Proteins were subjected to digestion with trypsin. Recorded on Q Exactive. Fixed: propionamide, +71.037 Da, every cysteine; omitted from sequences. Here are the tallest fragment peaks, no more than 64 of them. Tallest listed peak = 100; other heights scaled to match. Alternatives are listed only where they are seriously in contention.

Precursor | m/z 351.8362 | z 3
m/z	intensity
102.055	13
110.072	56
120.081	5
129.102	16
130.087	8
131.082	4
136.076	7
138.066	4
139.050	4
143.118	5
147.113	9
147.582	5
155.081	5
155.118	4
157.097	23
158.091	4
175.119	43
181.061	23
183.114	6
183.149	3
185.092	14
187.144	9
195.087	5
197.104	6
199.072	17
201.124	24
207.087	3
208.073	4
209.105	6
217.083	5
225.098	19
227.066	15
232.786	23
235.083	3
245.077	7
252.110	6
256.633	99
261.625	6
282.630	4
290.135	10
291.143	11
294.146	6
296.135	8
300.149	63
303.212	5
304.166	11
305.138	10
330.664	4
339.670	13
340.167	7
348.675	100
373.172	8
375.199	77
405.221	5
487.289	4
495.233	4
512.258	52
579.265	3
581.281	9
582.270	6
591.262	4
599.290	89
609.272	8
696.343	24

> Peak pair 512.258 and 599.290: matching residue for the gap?
With a residue mass of 87.032, serine (S) matches the gap of 87.032.

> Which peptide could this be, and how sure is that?
EDLPSHAER, probability 99%

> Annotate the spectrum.
a1 = 102.055, imm H = 110.072, internal PS-CO = 157.097, y1-NH3 = 158.091, y1 = 175.119, internal PS = 185.092, internal SH-CO = 197.104, internal SH-H2O = 207.087, internal HA = 209.105, a2 = 217.083, internal SH = 225.098, b2-H2O = 227.066, y6³⁺ = 232.786, b2 = 245.077, y4²⁺ = 256.633, y5-H2O²⁺ = 291.143, internal SHA = 296.135, y5²⁺ = 300.149, y6-H2O²⁺ = 339.670, y6²⁺ = 348.675, y3 = 375.199, y7²⁺ = 405.221, y4-NH3 = 495.233, y4 = 512.258, y5-H2O = 581.281, y5 = 599.290, y6 = 696.343